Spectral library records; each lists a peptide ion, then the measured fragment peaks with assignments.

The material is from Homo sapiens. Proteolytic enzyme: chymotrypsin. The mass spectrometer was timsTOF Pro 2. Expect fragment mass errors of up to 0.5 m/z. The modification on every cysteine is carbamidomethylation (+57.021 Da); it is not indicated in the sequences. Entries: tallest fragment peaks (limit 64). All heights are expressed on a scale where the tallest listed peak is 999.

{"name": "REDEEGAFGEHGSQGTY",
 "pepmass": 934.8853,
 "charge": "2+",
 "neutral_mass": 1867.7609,
 "mz": [401.2, 484.2, 512.2, 534.2, 600.2, 612.3, 629.3, 657.8, 659.3, 679.2, 683.2, 685.7, 708.4, 725.3, 743.7, 749.3, 750.3, 751.3, 759.3, 761.7, 762.6, 765.3, 765.8, 768.3, 768.8, 771.8, 782.4, 787.3, 787.4, 789.7, 793.8, 797.2, 806.2, 823.6, 832.8, 835.3, 844.9, 848.3, 869.8, 883.4, 900.1, 902.9, 903.9, 905.9, 908.2, 911.8, 913.9, 925.9, 925.9, 926.4, 926.9, 927.4, 936.9, 936.9, 937.0, 937.5, 937.7, 937.8, 949.3, 999.1, 1064.8, 1093.3, 1120.4, 1229.5],
 "y": [113, 161, 161, 197, 135, 635, 201, 503, 325, 139, 252, 288, 197, 230, 211, 529, 233, 292, 157, 142, 201, 179, 496, 255, 252, 208, 182, 321, 215, 263, 310, 306, 284, 179, 186, 525, 277, 219, 226, 150, 284, 204, 204, 274, 398, 263, 259, 383, 642, 551, 233, 277, 999, 416, 266, 171, 135, 135, 139, 186, 306, 113, 230, 146],
 "ion": ["b3", "", "b4-H2O", "", "", "y6", "", "b12^2+", "b5", "", "", "", "", "", "", "y7", "y7 13C", "", "a7", "", "", "", "", "", "", "", "", "b7", "", "", "b15^2+", "", "", "", "", "", "", "", "", "", "", "", "", "", "", "", "", "", "precursor-H2O^2+", "", "", "", "", "", "", "", "", "", "", "", "", "", "b10", ""]}
Match probability: 0.99

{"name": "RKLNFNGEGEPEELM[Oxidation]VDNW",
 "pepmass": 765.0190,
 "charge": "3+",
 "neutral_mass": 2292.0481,
 "mz": [319.2, 330.2, 417.2, 471.8, 533.3, 539.3, 543.8, 564.8, 565.8, 573.3, 573.8, 574.3, 574.8, 588.0, 588.6, 655.3, 663.3, 680.3, 682.3, 686.3, 686.9, 687.4, 692.3, 697.0, 697.0, 698.0, 723.4, 744.4, 744.7, 745.0, 750.0, 750.4, 750.7, 750.9, 751.4, 754.0, 759.0, 759.4, 759.7, 760.0, 760.4, 807.4, 807.9, 808.9, 871.9, 880.9, 881.4, 881.9, 882.4, 930.4, 931.0, 931.5, 980.5, 988.0, 988.5, 989.0, 989.5, 1045.0, 1045.5, 1046.0, 1046.5, 1047.0, 1148.5, 1150.5],
 "y": [124, 133, 83, 89, 120, 86, 68, 68, 61, 487, 310, 112, 65, 109, 132, 85, 73, 93, 69, 92, 61, 95, 69, 64, 94, 63, 69, 120, 133, 91, 62, 103, 288, 230, 173, 77, 78, 499, 442, 180, 233, 209, 226, 78, 116, 563, 403, 179, 114, 269, 204, 217, 67, 539, 372, 429, 126, 476, 999, 913, 419, 118, 175, 65],
 "ion": ["y2", "b5^2+", "y3-NH3", "", "y4", "", "", "", "", "b10^2+", "", "", "", "", "", "", "y5-NH3", "y5", "", "b12^2+", "", "", "", "", "", "", "y12-H2O^2+", "", "", "", "", "", "", "b13^2+", "", "", "", "precursor-H2O^3+", "", "", "", "b14^2+", "", "", "b15-H2O^2+", "b15^2+", "", "", "", "b16^2+", "", "", "", "b17^2+", "", "", "", "", "b18^2+", "", "", "", "y9", ""]}
Match probability: 0.99